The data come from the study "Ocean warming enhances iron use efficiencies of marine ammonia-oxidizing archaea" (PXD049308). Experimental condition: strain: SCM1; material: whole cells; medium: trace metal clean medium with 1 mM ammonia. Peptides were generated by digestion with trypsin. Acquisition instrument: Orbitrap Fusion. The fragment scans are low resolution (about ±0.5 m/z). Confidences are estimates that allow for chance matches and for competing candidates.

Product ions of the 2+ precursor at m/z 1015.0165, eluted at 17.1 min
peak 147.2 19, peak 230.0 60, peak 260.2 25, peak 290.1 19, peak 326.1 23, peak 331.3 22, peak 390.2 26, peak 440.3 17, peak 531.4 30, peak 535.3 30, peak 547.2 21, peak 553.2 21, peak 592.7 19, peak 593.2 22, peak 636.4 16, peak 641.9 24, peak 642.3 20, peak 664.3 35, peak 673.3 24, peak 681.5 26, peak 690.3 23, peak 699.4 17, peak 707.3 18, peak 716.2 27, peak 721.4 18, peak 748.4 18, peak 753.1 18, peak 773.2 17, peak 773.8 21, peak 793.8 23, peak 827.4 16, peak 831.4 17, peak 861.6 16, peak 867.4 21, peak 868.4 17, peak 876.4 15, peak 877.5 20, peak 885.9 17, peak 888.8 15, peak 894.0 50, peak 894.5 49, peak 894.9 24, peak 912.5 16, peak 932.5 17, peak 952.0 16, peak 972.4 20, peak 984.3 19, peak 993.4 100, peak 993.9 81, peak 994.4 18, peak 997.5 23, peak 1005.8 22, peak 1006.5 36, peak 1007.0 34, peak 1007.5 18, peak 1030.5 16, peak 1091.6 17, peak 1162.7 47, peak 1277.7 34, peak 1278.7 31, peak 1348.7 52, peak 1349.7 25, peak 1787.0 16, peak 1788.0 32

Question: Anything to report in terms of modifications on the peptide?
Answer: No modification to report.

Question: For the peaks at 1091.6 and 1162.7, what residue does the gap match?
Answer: The separation is 71.1, consistent with alanine (A) at residue mass 71.0.

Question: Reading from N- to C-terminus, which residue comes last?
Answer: It is lysine (K).

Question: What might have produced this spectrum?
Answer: KNPNNIADASQESESIAIK, 99%

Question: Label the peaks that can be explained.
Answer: 147.2 (y1), 260.2 (y2), 331.3 (y3), 531.4 (y5), 641.9 (b12(2+)), 664.3 (b6-17), 681.5 (b6), 867.4 (b8), 894.0 (y17(2+)), 997.5 (a10), 1091.6 (y10), 1162.7 (y11), 1277.7 (y12), 1278.7 (y12 13C), 1348.7 (y13), 1349.7 (y13 13C), 1787.0 (y17)

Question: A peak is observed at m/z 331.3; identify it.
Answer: The peak at m/z 331.3 is assigned to y3, which represents the last 3 residues (AIK), charge 1+.

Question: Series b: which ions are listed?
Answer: b6, b8 and b12.

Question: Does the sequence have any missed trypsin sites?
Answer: 1, on the C-terminal side of K1.